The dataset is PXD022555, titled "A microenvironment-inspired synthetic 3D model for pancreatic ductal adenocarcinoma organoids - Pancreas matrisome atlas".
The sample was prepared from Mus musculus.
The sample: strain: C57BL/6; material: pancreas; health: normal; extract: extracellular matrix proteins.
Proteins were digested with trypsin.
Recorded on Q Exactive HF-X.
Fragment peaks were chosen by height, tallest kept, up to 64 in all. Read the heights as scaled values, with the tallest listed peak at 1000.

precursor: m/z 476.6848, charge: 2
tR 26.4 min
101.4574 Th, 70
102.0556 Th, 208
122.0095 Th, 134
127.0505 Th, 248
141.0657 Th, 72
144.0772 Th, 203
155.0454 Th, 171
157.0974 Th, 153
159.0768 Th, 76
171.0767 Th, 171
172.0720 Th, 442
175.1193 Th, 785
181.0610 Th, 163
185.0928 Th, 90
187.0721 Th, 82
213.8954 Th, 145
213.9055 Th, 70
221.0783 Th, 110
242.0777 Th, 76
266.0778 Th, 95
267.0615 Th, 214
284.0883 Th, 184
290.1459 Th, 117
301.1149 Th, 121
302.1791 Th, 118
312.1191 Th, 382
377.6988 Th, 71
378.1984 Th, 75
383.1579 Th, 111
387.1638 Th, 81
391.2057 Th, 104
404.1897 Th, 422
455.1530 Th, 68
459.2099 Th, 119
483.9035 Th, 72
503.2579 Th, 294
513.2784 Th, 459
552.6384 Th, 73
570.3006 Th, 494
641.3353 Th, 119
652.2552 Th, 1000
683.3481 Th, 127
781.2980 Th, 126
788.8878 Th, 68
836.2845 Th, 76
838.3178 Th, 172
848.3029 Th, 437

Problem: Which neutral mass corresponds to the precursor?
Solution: It comes to 951.355 Da, via (m/z − 1.00728) × 2.

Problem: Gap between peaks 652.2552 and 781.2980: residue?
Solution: Peak-to-peak difference 129.0428; matches glutamate (E), residue mass 129.0426.

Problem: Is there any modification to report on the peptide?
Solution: Yes, the following: methylthio (MMTS) blocking on C4.

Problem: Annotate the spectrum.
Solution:
* 175.1193 = y1
* 290.1459 = y2
* 404.1897 = y3
* 503.2579 = y4
* 652.2552 = y5
* 781.2980 = y6
* 838.3178 = y7
* 172.0720 = b2
* 301.1149 = b3
* 387.1638 = y3-NH3
* 155.0454 = b2-NH3
* 284.0883 = b3-NH3
* 144.0772 = a2
* 159.0768 = internal-GE-CO
* 187.0721 = internal-GE
* 102.0556 = Imm-E

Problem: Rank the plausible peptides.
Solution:
- NGEC[+45.9877]VNDR | 0.99